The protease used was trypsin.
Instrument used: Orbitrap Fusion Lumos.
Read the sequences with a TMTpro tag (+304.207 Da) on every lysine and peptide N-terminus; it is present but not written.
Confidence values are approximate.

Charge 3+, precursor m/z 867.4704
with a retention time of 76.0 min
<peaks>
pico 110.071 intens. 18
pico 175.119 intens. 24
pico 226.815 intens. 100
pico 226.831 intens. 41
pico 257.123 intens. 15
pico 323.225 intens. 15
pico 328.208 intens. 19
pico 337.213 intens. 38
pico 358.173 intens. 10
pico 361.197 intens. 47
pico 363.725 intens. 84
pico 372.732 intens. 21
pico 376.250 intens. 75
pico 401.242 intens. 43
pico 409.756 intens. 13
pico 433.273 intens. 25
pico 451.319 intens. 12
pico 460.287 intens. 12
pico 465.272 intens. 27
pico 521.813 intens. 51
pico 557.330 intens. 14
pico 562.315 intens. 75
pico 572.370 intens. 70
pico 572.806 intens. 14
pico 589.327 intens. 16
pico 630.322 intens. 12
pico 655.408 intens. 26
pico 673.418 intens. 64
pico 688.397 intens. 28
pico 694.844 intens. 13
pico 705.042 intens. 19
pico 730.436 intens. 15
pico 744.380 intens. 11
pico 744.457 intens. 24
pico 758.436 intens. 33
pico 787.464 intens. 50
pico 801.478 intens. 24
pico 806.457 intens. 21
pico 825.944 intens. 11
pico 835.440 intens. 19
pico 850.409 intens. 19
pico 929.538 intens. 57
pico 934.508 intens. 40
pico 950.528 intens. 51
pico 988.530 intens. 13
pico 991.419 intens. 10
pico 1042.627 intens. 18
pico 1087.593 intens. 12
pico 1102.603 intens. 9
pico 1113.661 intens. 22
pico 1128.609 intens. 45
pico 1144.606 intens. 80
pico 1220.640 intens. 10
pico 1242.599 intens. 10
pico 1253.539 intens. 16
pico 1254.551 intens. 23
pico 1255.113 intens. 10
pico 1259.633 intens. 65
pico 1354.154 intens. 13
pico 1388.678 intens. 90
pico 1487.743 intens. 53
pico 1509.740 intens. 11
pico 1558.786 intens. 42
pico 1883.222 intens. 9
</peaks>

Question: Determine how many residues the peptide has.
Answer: The peptide has 22 residues.

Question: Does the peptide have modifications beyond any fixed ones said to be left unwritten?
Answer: Yes, namely deamidation on N12.

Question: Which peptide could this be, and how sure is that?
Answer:
#1 APVTAGQLAVEN[Deamidated]GHYVVETLAR (0.99)

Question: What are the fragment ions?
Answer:
ion	m/z
y1 +R	175.119
y4 +TLA	460.287
y5 +E	589.327
y6 +V	688.397
y7 +V	787.464
y8 +Y	950.528
y9 +H	1087.593
y10 +G	1144.606
y10^2	572.806
y11 +N[Deamidated]	1259.633
y11^2	630.322
y12 +E	1388.678
y12^2	694.844
y13 +V	1487.743
y13^2	744.380
y14 +A	1558.786
b1 +A	376.250
b3 +PV	572.370
b4 +T	673.418
b5 +A	744.457
b6 +G	801.478
b7 +Q	929.538
b8 +L	1042.627
b9 +A	1113.661
b14^2	825.944
y11-NH3	1242.599
b4-H2O	655.408
AGQ internal	257.123
TAGQ internal	358.173
imm. H	110.071